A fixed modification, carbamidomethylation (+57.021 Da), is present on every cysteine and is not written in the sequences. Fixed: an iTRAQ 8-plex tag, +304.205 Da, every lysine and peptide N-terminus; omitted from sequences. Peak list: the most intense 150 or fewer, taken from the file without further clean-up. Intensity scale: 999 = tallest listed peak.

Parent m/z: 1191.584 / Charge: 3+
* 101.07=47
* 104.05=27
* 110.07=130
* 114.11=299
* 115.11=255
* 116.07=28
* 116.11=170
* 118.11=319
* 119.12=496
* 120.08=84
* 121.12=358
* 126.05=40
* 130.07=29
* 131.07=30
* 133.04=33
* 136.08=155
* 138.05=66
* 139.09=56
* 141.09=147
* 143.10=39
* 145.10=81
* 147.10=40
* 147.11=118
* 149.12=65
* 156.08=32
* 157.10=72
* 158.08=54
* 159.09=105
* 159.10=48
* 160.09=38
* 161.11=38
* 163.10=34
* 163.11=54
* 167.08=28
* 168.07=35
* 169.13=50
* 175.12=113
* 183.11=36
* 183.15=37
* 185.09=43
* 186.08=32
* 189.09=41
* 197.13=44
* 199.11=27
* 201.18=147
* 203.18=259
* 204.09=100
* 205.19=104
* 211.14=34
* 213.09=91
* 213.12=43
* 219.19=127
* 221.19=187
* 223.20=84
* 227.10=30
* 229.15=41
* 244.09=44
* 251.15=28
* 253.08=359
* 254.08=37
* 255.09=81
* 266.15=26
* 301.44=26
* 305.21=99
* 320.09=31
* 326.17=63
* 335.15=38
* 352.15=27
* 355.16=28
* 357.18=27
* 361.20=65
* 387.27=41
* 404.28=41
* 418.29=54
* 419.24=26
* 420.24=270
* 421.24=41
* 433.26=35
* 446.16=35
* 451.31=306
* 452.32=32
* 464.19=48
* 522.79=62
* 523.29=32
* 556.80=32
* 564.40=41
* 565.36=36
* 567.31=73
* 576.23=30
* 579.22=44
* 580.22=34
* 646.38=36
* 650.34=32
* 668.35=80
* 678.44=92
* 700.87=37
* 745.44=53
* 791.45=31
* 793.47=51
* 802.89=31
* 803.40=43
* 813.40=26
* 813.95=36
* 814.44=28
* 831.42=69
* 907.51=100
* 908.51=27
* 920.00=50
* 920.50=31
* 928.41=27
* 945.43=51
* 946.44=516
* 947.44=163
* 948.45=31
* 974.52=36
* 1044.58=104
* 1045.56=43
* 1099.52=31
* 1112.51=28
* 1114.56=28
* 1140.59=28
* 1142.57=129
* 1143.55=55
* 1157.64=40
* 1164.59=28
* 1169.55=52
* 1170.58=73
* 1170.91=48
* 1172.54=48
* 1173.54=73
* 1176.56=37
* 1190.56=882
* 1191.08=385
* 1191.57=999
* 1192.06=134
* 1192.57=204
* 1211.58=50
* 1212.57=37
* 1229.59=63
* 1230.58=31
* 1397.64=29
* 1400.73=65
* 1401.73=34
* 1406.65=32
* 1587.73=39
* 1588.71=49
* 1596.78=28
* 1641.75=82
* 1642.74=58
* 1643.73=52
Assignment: DFTYDPVSWGDM[Oxidation]PDLINELHNDNIK 99%
Theoretical neutral mass: 3571.7391 Da; Share of listed intensity explained: 40%; Bond coverage: 18 of 24; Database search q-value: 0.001; Taxon: Penaeus vannamei; Measured neutral mass: 3571.730 Da; Order taken from the database: P6-V7, W9-D11, P13-D14, N17-E18
Fragment annotation:
451.31  y1
564.40  y2
678.44  y3
793.47  y4
907.51  y5
1044.58  y6
522.79  y6^2
1157.64  y7
1400.73  y9
700.87  y9^2
813.95  y11^2
920.00  y13^2
420.24  b1
567.31  b2
668.35  b3
831.42  b4
946.44  b5
1142.57  b7
1229.59  b8
1587.73  b11
650.34  b3-18
813.40  b4-18
1211.58  b8-18
1397.64  b9-18
1114.56  a7
320.09  int GDM[Oxidation]
326.17  int PDL
357.18  int INE
446.16  int SWGD
104.05  M immonium
110.07  H immonium
136.08  Y immonium
159.09  W immonium
114.11  reporter ion
115.11  reporter ion
116.11  reporter ion
118.11  reporter ion
119.12  reporter ion
121.12  reporter ion
421.24  b1 iso1
452.32  y1 iso1
523.29  y6^2 iso1
908.51  y5 iso1
920.50  y13^2 iso1
947.44  b5 iso1
948.45  b5 iso2
1212.57  b8-18 iso1
1230.58  b8 iso1
1401.73  y9 iso1

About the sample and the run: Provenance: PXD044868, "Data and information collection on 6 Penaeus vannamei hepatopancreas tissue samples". The sample was prepared from Penaeus vannamei. Sample details: material: hepatopancreas; treatment: white spot syndrome virus infection; time: 12 h post infection. Protease used: trypsin. The mass spectrometer used for acquisition was Q Exactive HF.